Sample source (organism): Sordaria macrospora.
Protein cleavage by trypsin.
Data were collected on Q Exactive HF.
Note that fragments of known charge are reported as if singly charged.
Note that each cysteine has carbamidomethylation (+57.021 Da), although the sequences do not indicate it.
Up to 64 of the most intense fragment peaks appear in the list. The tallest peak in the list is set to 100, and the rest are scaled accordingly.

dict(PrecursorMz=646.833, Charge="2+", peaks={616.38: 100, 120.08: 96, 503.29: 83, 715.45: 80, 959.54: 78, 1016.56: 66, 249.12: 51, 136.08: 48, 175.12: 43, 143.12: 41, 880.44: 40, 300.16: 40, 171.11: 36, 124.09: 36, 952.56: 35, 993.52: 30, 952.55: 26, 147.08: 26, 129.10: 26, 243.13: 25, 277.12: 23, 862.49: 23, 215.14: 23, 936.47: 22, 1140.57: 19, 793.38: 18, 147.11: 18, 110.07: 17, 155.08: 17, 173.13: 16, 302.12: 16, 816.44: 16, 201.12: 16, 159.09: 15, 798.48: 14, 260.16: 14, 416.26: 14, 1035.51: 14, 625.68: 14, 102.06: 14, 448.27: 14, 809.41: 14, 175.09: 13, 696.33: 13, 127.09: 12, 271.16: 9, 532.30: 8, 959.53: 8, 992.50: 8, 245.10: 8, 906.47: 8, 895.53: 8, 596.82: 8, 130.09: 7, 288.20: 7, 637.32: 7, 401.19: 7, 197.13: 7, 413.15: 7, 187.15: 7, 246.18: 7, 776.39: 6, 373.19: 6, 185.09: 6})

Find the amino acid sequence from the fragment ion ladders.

The precursor at m/z 646.833, charge 2+, has a neutral mass of 1291.651 Da.

Starting from water plus a proton (19.018), the y series reads from the C-terminus:
y1 175.12: +156.10 = R
y2 288.20: +113.08 = L/I
y3 416.26: +128.06 = Q
y4 503.29: +87.03 = S
y5 616.38: +113.09 = L/I
y6 715.45: +99.07 = V
y7 862.49: +147.04 = M(+15.99)
y8 959.54: +97.05 = P
y9 1016.56: +57.02 = G
What is left from the last y ion to MH+: 276.10 = perhaps E + F (order unknown)

The steps fix <276.10>GPM(ox)VLSQLR, where a mass stands for residues that they leave open. Read L as L or I.

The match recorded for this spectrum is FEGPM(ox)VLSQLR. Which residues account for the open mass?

276.10 = FE (calculated 276.111)
Peptide mass: 1291.659 Da (calculated).

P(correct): 0.90
Peaks accounted for:
ion	m/z
y(5)	616.38
F immonium	120.08
y(4)	503.29
y(6)	715.45
y(8)	959.54
y(9)	1016.56
a(2)	249.12
y(1)	175.12
y(9)-CH4SO	952.55
b(2)	277.12
y(7)	862.49
int GP	155.08
int LS-CO	173.13
int GPM(ox)	302.12
int LS	201.12
y(7)-CH4SO	798.48
y(3)	416.26
E immonium	102.06
int GP-CO	127.09
int PM(ox)	245.10
y(2)	288.20
int GPM(ox)V	401.19